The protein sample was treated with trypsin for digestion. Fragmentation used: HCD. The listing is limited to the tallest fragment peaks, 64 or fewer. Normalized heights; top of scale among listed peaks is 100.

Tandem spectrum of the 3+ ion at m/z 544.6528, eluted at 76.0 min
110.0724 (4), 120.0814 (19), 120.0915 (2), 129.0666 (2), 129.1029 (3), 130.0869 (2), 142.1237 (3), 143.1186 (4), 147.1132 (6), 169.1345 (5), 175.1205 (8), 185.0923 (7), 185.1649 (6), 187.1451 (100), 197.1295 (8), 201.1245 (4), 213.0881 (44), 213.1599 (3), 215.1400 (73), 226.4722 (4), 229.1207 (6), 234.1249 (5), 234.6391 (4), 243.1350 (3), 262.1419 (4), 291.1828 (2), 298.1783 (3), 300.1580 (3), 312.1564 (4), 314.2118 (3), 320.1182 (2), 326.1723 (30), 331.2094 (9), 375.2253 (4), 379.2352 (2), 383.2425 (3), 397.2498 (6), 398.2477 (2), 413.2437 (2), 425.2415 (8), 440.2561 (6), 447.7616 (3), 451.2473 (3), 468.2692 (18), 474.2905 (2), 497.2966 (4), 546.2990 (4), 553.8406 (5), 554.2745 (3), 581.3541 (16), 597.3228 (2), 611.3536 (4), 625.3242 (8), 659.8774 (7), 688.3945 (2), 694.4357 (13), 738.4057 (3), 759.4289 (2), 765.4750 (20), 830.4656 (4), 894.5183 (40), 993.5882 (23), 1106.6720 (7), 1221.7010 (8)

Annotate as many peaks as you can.
175.1205: y1
331.2094: y3
468.2692: y4
234.6391: y4 2+
581.3541: y5
291.1828: y5 2+
694.4357: y6
765.4750: y7
383.2425: y7 2+
894.5183: y8
447.7616: y8 2+
993.5882: y9
497.2966: y9 2+
1221.7010: y11
611.3536: y11 2+
659.8774: y12 2+
440.2561: y12 3+
215.1400: b2
314.2118: b3
451.2473: y4-NH3
197.1295: b2-H2O
187.1451: a2
185.1649: int(IV-CO)
201.1245: int(EV-CO)
213.1599: int(IV)
229.1207: int(EV)
300.1580: int(VEA)
326.1723: int(VPE)
413.2437: int(VEAI)
425.2415: int(VPEV)
625.3242: int(PEVVEA)
110.0724: imm H

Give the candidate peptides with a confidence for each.
- TIVPEVVEAIIHGVR, almost certain, 99%